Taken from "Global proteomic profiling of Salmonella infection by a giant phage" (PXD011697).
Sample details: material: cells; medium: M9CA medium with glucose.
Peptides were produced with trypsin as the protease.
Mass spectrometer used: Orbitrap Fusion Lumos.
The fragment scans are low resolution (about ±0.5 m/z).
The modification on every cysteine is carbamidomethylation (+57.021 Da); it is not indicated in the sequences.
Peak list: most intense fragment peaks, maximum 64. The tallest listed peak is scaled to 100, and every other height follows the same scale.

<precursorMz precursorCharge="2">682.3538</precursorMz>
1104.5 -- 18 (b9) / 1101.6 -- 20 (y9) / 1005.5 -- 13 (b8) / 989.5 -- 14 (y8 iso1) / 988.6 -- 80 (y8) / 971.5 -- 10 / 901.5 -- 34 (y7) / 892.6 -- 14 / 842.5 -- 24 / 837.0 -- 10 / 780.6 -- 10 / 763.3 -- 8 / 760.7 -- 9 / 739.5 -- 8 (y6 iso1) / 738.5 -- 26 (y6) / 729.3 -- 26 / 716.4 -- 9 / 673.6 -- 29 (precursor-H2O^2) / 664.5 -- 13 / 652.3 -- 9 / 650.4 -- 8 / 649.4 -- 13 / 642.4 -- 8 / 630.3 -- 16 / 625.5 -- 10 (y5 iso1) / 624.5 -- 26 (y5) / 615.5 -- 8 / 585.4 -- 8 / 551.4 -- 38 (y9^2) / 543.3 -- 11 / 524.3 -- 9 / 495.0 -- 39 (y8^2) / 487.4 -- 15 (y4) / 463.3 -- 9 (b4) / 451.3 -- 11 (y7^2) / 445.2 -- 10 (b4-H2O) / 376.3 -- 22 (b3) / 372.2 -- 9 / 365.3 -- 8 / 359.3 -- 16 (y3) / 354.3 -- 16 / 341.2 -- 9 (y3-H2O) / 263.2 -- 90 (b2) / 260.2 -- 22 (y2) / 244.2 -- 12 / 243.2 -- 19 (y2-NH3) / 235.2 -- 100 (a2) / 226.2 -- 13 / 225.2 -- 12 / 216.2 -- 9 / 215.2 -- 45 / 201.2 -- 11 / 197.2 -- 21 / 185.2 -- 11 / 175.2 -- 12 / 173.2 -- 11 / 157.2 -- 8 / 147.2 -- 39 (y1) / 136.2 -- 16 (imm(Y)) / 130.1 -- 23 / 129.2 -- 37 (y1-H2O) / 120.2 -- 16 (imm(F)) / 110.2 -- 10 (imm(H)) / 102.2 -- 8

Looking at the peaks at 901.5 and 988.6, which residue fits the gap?
The residue mass of serine (S) is 87.0, which matches the gap of 87.1.

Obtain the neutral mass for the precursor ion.
M = (m/z − 1.00728) × 2 = 1362.693 Da.

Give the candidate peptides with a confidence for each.
DFLSYNHQVIK
Confidence: near certain, 99%

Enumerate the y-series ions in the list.
y1, y2, y3, y4, y5, y6, y7, y8 and y9.